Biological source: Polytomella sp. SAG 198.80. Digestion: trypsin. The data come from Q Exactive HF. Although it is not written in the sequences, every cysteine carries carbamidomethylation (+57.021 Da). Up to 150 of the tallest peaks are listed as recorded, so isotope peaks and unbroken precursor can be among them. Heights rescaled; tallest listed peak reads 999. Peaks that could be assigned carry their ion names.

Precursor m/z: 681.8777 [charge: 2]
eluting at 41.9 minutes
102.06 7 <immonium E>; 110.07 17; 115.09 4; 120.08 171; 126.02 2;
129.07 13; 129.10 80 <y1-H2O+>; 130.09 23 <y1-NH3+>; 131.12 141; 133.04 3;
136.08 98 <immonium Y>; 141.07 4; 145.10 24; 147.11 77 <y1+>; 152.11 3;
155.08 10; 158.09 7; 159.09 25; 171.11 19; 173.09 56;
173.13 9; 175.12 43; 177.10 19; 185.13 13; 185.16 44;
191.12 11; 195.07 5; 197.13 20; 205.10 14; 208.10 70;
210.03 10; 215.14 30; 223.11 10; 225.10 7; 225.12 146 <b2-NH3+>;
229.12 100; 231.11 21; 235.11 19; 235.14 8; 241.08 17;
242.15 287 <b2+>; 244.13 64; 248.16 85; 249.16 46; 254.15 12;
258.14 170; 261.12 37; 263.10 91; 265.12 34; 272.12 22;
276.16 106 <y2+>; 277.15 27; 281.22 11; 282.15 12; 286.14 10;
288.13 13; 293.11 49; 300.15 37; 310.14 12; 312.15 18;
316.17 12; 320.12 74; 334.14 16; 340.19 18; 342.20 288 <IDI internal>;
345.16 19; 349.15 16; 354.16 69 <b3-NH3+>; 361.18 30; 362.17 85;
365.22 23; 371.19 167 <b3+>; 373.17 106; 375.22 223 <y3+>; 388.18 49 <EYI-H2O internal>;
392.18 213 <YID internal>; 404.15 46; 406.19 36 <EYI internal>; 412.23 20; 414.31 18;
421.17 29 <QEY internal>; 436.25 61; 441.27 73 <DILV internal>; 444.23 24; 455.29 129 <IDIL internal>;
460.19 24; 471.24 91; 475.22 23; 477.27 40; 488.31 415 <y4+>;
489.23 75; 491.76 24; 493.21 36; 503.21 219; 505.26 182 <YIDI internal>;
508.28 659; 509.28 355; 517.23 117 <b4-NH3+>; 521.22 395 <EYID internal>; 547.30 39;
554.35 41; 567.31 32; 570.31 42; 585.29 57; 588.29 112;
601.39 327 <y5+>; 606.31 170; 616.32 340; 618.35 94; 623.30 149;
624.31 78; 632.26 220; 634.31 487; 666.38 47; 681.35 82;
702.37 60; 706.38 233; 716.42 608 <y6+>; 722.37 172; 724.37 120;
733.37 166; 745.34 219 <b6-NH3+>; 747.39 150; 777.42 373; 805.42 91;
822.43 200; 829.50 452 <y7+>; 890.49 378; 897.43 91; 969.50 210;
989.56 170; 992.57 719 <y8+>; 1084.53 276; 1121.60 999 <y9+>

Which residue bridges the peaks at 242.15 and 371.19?
The difference is 129.04, which corresponds to glutamate (E), residue mass 129.04.

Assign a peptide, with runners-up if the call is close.
LQEYIDILVEK
Probability: 0.99

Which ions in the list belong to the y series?
y1, y2, y3, y4, y5, y6, y7, y8 and y9.